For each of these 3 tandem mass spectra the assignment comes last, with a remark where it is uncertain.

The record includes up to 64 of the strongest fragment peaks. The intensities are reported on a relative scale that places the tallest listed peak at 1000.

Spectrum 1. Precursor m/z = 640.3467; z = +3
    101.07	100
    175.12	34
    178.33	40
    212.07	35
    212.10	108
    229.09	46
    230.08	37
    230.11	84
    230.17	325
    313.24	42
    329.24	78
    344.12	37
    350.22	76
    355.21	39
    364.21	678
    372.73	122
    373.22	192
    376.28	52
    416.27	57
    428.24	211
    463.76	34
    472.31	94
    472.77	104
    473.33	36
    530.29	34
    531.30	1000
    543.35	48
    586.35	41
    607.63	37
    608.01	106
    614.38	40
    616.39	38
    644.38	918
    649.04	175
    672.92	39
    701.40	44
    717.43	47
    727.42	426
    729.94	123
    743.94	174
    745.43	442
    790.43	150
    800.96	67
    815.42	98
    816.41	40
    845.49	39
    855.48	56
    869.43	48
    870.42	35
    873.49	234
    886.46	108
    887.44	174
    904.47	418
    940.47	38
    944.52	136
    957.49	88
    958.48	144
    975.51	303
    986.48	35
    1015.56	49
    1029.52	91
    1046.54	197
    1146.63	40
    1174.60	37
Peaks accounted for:
* 531.30 = b(3)
* 644.38 = b(4)
* 745.43 = b(5)
* 727.42 = b(5)-H2O
* 904.47 = y(6)
* 230.17 = tag ion
* 975.51 = y(7)
* 873.49 = b(6)
* 1046.54 = y(8)
* 743.94 = b(10)++
* 887.44 = y(6)-NH3
* 790.43 = y(5)
* 958.48 = y(7)-NH3
* 944.52 = b(7)
* 212.10 = int TQ-H2O
* 886.46 = y(6)-H2O
* 101.07 = imm Q
* 472.31 = int NK[+229.1629]
* 1029.52 = y(8)-NH3
* 957.49 = y(7)-H2O
* 230.11 = int TQ
* 329.24 = b(1)
* 800.96 = b(11)++
* 416.27 = b(2)
* 855.48 = b(6)-H2O
* 1015.56 = b(8)
* 543.35 = int ANK[+229.1629]
* 717.43 = a(5)
* 229.09 = int NN
* 586.35 = int NK[+229.1629]N
* 614.38 = int AANK[+229.1629]
* 845.49 = a(6)
* 616.39 = a(4)
* 230.08 = int ND
* 1174.60 = y(9)
* 344.12 = int NND
Proposed sequence: [+229.1629]-VSDLTQAANK[+229.1629]NNDA [firm, 99%]
Monoisotopic mass: 1918.0162 Da | Bond coverage: 11 of 13 | Species: Mus musculus

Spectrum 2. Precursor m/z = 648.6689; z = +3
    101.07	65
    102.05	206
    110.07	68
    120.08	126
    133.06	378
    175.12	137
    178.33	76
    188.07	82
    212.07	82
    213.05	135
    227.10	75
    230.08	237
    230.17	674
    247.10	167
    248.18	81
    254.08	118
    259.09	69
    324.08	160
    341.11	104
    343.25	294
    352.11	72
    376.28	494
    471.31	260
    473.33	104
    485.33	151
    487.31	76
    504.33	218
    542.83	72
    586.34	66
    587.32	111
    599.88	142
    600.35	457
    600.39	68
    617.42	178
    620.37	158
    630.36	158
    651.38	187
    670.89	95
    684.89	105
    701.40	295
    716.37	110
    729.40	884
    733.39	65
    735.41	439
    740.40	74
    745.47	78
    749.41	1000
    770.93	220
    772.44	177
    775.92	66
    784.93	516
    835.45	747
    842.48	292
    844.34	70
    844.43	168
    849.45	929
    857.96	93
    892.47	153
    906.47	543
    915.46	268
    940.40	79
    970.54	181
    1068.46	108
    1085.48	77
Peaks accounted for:
* 749.41 = b(10)++
* 849.45 = b(12)++
* 729.40 = b(4)
* 230.17 = tag ion
* 906.47 = b(13)++
* 784.93 = b(11)++
* 600.35 = b(3)
* 133.06 = y(1)
* 701.40 = a(4)
* 343.25 = b(1)
* 842.48 = b(5)
* 471.31 = b(2)
* 230.08 = y(2)-NH3
* 102.05 = imm E
* 970.54 = b(6)
* 247.10 = y(2)
* 620.37 = b(8)++
* 684.89 = b(9)++
* 1085.48 = y(9)-NH3
* 740.40 = b(10)-H2O++
* 844.34 = y(7)-NH3
* 259.09 = int EE
* 775.92 = b(11)-H2O++
* 101.07 = imm Q
Proposed sequence: [+229.1629]-LQEEIQLREEAENN [firm, 99%]
Monoisotopic mass: 1942.9799 Da | Bond coverage: 12 of 13 | Species: Mus musculus

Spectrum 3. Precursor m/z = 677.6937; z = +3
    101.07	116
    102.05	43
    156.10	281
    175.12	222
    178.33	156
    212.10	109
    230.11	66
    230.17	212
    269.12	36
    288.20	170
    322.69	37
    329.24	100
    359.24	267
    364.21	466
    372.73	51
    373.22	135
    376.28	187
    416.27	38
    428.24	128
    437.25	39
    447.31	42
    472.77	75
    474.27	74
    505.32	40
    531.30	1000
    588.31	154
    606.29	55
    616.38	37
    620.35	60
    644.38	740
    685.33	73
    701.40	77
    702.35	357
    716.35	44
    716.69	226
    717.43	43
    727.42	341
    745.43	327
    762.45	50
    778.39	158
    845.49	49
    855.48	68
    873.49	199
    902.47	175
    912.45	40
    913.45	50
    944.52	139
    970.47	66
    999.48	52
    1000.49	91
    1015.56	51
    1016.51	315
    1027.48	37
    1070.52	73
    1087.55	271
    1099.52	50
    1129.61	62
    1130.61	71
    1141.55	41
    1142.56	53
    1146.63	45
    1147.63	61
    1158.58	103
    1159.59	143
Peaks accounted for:
* 531.30 = b(3)
* 644.38 = b(4)
* 702.35 = y(6)
* 727.42 = b(5)-H2O
* 745.43 = b(5)
* 1016.51 = y(8)
* 1087.55 = y(9)
* 359.24 = y(3)
* 175.12 = y(1)
* 230.17 = tag ion
* 873.49 = b(6)
* 902.47 = y(7)
* 288.20 = y(2)
* 588.31 = y(5)
* 1159.59 = y(10) isotope
* 944.52 = b(7)
* 101.07 = imm Q
* 212.10 = int TQ-H2O
* 1158.58 = y(10)
* 329.24 = b(1)
* 474.27 = y(4)
* 685.33 = y(6)-NH3
* 1070.52 = y(9)-NH3
* 1130.61 = b(9) isotope
* 855.48 = b(6)-H2O
* 230.11 = int TQ
* 1129.61 = b(9)
* 1142.56 = y(10)-NH3 isotope
* 999.48 = y(8)-NH3
* 1015.56 = b(8)
* 845.49 = a(6)
* 717.43 = a(5)
* 1141.55 = y(10)-NH3
* 416.27 = b(2)
* 616.38 = a(4)
Proposed sequence: [+229.1629]-VSDLTQAANK[+72.0211]NNDALR [fair, 75%]

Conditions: Organism: Mus musculus. Conditions of this sample: strain: C57BL/6J; material: quadriceps muscle; extract: TiO2 phosphopeptide enrichment (acetyl-lysine flow-through); sex: male; mixed groups: young, aged, aged + Corylin, pooled reference. Peptides were produced with trypsin as the protease. The mass spectrometer used for acquisition was Orbitrap Fusion Lumos.